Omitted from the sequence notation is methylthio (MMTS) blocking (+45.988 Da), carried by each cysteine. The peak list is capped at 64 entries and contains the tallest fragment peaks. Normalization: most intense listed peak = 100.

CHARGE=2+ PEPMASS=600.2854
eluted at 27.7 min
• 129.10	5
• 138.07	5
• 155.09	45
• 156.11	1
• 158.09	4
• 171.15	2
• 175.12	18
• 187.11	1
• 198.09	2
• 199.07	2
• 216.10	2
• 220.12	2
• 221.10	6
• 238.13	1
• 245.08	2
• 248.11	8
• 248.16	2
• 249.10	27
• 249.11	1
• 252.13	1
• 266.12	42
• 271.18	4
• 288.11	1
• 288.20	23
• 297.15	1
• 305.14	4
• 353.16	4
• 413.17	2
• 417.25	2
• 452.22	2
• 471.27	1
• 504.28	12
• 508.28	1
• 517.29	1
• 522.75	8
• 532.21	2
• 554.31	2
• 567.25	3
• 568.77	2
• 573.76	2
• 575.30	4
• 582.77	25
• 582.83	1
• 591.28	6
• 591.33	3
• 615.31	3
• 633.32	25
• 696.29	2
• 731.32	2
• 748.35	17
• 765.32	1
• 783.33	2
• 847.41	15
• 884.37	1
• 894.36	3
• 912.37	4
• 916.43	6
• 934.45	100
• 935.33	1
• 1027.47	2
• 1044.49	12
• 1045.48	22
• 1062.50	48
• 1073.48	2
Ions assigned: 158.09 = y1-NH3 | 175.12 = y1 | 187.11 = internal-SV | 198.09 = internal-QS-H2O | 216.10 = internal-QS | 238.13 = a2 | 245.08 = internal-DE | 248.11 = b2-H2O | 249.10 = b2-NH3 | 266.12 = b2 | 271.18 = y2-NH3 | 288.20 = y2 | 353.16 = b3 | 417.25 = y3 | 452.22 = b4 | 504.28 = y4 | 522.75 = y9-H2O²⁺ | 567.25 = b5 | 591.28 = prec-H2O²⁺ | 615.31 = y5-H2O | 633.32 = y5 | 696.29 = b6 | 731.32 = y6-NH3 | 748.35 = y6 | 765.32 = b7-H2O | 783.33 = b7 | 847.41 = y7 | 884.37 = a8 | 894.36 = b8-H2O | 912.37 = b8 | 916.43 = y8-H2O | 934.45 = y8 | 1044.49 = y9-H2O | 1045.48 = y9-NH3 | 1062.50 = y9
Ranked matches:
#1 HQSVDESELR, probability 0.99
PTMs: none
Chemical formula: C48H78N16O20
Matched intensity: 77%
Bond coverage: 9 of 9
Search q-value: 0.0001
Order not shown by the fragments: none

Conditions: Organism of origin: Marchantia polymorpha. The digesting enzyme was trypsin. Fragment spectra were generated by HCD and measured on Orbitrap Exploris 480.